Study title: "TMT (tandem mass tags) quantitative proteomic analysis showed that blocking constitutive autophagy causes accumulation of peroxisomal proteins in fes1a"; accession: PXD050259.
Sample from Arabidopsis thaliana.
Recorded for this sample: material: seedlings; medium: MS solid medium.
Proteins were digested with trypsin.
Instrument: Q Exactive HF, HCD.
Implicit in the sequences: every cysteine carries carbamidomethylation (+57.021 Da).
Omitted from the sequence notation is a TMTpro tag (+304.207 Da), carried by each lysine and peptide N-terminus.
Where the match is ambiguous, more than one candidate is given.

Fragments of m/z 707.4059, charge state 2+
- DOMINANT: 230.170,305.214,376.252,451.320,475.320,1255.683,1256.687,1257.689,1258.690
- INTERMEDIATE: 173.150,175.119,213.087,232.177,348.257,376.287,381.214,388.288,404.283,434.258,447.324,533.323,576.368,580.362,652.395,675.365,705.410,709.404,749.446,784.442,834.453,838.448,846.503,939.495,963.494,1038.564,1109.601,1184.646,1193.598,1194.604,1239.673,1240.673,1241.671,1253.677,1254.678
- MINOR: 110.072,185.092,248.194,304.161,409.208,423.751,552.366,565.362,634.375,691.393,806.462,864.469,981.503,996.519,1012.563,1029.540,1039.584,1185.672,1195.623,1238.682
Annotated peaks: 376.252 is b1, 451.320 is y1, 305.214 is tag ion, 475.320 is b2, 705.410 is b4, 834.453 is b5, 939.495 is y5, 580.362 is y2, 709.404 is y3, 1038.564 is y6, 963.494 is b6, 576.368 is b3, 348.257 is a1, 838.448 is y4, 447.324 is a2, 806.462 is a5, 691.393 is y3-18
Plausible peptides:
1) AVTEEEK (confidence 99%)
Mods: only the fixed ones | Formula: C49[13C]14H106N10[15N]4O21 | Calculated monoisotopic mass: 1412.8008 Da | Error: -2.5 ppm | Neutral mass: 1412.797 Da | Order not fixed by the main ion series: none